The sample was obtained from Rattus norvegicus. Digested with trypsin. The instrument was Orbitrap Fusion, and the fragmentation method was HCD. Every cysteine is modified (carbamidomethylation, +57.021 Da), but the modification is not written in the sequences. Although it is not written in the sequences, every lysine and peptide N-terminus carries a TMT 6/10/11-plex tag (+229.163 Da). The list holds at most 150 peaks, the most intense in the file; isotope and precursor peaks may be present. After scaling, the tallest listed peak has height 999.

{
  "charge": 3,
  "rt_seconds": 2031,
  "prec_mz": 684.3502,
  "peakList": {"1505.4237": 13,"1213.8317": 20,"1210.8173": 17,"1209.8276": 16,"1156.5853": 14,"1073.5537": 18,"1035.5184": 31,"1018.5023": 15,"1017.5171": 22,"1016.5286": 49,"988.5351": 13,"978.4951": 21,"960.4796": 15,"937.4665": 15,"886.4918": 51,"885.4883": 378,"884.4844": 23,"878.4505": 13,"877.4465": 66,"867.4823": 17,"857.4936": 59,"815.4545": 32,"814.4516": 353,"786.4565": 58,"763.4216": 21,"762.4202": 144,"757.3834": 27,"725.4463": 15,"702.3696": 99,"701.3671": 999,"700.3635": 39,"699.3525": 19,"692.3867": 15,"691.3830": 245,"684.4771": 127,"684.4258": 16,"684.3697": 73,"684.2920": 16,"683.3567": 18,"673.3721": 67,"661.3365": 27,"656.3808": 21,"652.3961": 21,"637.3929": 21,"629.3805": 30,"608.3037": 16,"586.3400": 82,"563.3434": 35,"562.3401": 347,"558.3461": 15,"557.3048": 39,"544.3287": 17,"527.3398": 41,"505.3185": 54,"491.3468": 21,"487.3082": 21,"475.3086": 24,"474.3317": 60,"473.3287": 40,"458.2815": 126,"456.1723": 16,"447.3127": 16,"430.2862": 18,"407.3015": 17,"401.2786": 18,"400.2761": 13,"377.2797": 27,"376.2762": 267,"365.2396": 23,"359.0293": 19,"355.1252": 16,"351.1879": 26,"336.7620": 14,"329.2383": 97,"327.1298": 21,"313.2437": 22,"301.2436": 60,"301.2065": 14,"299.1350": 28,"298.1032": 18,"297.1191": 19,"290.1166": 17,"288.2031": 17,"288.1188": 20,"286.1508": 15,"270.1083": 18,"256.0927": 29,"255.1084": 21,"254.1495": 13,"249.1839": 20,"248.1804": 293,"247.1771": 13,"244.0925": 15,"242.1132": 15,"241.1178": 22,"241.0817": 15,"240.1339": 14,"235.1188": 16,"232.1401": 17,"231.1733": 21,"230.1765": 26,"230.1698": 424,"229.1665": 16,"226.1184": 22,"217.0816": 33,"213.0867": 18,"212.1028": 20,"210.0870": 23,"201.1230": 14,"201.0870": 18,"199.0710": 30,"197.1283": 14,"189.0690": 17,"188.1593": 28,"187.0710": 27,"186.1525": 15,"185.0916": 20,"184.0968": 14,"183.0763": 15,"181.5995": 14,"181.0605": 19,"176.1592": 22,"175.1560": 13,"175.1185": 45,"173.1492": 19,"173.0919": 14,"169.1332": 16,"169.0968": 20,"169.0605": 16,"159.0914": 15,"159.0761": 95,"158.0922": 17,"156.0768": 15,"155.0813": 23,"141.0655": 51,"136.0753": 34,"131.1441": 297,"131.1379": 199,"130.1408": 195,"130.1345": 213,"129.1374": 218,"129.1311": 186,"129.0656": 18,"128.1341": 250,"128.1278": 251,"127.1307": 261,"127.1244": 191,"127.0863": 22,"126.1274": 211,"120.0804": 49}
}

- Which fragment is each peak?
  reporter 126.1274, reporter 127.1244, reporter 127.1307, reporter 128.1278, reporter 128.1341, reporter 129.1311, reporter 129.1374, reporter 130.1345, reporter 130.1408, reporter 131.1379, reporter 131.1441, internal GT-H2O 141.0655, internal GT 159.0761, internal AE-CO 173.0919, internal AE-H2O 183.0763, internal DA 187.0710, internal MG 189.0690, internal TD-H2O 199.0710, internal AE 201.0870, internal TD 217.0816, cleaved tag 230.1698, cleaved tag isotope 231.1733, internal QD 244.0925, internal TDA-H2O 270.1083, internal TDA 288.1188, internal MGT 290.1166, a1 301.2436, b1 329.2383, y1 376.2762, y1 isotope 377.2797, a2 430.2862, b2 458.2815, y2-H2O 487.3082, y2 505.3185, y3-H2O 544.3287, a3 558.3461, y3 562.3401, y3 isotope 563.3434, b3 586.3400, y4-H2O 673.3721, y4 691.3830, y4 isotope 692.3867, b4 701.3671, b4 isotope 702.3696, y5 762.4202, y5 isotope 763.4216, a5 786.4565, b5 814.4516, b5 isotope 815.4545, a6 857.4936, b6-H2O 867.4823, y6 877.4465, y6 isotope 878.4505, b6 885.4883, b6 isotope 886.4918, y7-H2O 960.4796, y7 978.4951, a7 988.5351, b7 1016.5286, y8 1035.5184, b8 1073.5537, b9-H2O 1156.5853

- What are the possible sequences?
  VEQDLAMGTDAEGEK, secure, 99%

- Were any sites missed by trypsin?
  The peptide contains none.

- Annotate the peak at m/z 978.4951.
  m/z 978.4951: y7, the last 7 residues (TDAEGEK), charge 1+.